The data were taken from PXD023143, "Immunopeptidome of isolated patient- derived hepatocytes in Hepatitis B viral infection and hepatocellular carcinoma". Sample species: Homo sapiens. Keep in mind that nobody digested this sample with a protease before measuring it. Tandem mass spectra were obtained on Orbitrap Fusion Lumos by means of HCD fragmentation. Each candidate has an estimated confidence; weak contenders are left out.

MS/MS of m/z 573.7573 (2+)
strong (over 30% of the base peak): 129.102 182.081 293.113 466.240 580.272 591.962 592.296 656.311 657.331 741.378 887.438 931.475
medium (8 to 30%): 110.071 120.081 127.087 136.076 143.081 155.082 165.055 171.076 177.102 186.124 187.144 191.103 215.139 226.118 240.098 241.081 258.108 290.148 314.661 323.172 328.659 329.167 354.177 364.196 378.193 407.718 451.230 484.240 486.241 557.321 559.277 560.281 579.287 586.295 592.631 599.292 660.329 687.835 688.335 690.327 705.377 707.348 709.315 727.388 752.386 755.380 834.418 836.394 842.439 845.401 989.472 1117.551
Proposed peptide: QQPPQQEEY - confident
Chemical formula: C49H71N13O19; Theoretical neutral mass: 1145.4989 Da; Matched intensity: 16%; Bonds covered: 6 of 8; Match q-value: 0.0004; Measured neutral mass: 1145.500 Da; Order not fixed by the main ion series: Q1-P3
What each peak is: y(1) (182.081), y(2)-H2O (293.113), b(4) (451.230), Imm-Y (136.076), b(6) (707.348), b(5) (579.287), b(2)-NH3 (240.098), b(3) (354.177), b(7) (836.394), b(6)-NH3 (690.327)